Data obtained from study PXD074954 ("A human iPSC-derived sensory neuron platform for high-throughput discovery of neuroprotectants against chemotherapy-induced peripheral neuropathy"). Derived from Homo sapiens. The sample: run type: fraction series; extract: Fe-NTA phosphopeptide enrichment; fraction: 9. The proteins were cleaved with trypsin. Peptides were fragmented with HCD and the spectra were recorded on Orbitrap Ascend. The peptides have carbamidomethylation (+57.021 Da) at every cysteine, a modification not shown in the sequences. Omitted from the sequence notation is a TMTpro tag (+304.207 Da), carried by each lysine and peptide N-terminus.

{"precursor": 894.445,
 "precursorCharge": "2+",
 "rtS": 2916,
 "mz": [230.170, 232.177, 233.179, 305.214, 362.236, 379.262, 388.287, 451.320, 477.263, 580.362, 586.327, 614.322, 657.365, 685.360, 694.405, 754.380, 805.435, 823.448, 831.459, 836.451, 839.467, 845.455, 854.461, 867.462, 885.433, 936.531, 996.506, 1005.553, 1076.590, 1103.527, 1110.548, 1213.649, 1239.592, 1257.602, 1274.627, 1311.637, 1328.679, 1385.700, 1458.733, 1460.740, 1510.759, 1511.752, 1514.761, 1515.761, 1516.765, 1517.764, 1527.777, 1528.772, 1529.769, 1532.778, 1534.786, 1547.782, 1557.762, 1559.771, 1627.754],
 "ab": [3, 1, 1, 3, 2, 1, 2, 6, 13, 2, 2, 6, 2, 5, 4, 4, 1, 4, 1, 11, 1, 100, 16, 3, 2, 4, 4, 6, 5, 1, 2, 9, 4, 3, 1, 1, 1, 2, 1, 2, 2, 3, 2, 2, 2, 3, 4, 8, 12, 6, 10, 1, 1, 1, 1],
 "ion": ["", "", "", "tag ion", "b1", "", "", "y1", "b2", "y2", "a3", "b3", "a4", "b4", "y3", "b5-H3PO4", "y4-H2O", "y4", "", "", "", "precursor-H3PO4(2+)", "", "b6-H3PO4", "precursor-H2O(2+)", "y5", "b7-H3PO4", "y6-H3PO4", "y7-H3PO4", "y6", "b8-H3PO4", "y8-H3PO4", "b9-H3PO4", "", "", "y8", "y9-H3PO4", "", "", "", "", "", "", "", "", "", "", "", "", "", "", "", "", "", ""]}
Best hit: GDHAS[+79.9663]LENEK
Reliability: 99%
Elemental formula: C60[13C]14H121N16[15N]4O28P
Monoisotopic mass: 1786.8748 Da
Matched intensity: 65%
Bond coverage: 9 of 9
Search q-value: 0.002
From protein: Raftlin (RFTN1, Q14699)
Residues: 195-204
Species: Homo sapiens
Order not fixed by the main ion series: none